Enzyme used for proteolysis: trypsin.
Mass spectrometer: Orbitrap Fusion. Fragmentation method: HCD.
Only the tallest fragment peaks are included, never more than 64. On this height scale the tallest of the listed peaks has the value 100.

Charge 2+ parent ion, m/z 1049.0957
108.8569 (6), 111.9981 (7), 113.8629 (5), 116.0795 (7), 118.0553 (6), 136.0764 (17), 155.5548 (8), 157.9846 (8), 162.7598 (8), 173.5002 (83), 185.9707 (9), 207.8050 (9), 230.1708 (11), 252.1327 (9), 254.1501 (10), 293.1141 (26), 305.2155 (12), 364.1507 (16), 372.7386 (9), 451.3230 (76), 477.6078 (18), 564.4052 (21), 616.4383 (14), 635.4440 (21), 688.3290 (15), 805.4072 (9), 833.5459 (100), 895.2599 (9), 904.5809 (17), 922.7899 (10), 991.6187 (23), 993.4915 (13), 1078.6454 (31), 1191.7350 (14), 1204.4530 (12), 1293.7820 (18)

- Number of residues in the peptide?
  The peptide has 18 residues.

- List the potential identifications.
  YEAAGTLVTLSSAPTAIK[TMTpro] (prob. 0.99)

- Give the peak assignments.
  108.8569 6 unassigned
111.9981 7 unassigned
113.8629 5 unassigned
116.0795 7 unassigned
118.0553 6 unassigned
136.0764 17 Imm-Y
155.5548 8 unassigned
157.9846 8 unassigned
162.7598 8 unassigned
173.5002 83 unassigned
185.9707 9 unassigned
207.8050 9 unassigned
230.1708 11 unassigned
252.1327 9 unassigned
254.1501 10 unassigned
293.1141 26 b2
305.2155 12 intact tag
364.1507 16 b3
372.7386 9 unassigned
451.3230 76 y1
477.6078 18 unassigned
564.4052 21 y2
616.4383 14 unassigned
635.4440 21 y3
688.3290 15 b7-H2O
805.4072 9 b8
833.5459 100 y5
895.2599 9 unassigned
904.5809 17 y6
922.7899 10 unassigned
991.6187 23 y7
993.4915 13 unassigned
1078.6454 31 y8
1191.7350 14 y9
1204.4530 12 unassigned
1293.7820 18 unassigned